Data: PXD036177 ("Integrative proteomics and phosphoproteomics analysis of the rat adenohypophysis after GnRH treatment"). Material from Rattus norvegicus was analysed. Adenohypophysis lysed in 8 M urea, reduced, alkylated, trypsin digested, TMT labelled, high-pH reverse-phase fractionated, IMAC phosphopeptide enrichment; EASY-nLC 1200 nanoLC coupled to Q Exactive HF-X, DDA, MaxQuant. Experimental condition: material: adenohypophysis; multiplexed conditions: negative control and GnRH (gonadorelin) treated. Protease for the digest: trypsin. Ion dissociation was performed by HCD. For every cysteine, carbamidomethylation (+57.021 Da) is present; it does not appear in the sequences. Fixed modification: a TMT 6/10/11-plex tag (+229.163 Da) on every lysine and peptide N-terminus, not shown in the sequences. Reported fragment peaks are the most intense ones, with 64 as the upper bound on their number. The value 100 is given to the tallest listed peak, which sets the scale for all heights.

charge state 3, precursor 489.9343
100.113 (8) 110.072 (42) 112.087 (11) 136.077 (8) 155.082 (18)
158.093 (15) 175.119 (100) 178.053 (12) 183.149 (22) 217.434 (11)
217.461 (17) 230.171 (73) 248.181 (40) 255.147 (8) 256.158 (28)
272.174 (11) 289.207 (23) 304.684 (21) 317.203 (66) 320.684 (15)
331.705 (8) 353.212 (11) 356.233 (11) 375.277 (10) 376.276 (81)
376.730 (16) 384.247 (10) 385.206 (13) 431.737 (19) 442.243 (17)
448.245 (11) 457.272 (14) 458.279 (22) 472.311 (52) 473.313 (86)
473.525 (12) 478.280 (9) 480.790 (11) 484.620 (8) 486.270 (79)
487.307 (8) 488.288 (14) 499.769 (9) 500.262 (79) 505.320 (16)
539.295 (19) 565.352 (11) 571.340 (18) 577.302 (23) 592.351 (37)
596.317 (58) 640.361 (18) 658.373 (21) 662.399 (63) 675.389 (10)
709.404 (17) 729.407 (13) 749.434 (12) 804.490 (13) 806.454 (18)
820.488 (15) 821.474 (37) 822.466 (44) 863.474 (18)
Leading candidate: AGAAASAM(ox)SEK
Match confidence: 90%
Formula: C55[13C]8H108N14[15N]2O21S
Precursor error: +0.4 ppm
Explained intensity: 19%
Bond coverage: 6 of 10
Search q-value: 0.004
Order taken from the database: A1-A5
Fragment matches: cleaved tag at 230.171 | y1 at 376.276 | y2-H2O at 487.307 | y2-NH3 at 488.288 | y2 at 505.320 | b5 at 571.340 | y3 at 592.351 | b6-H2O at 640.361 | b6 at 658.373 | y4-CH4SO at 675.389 | b7 at 729.407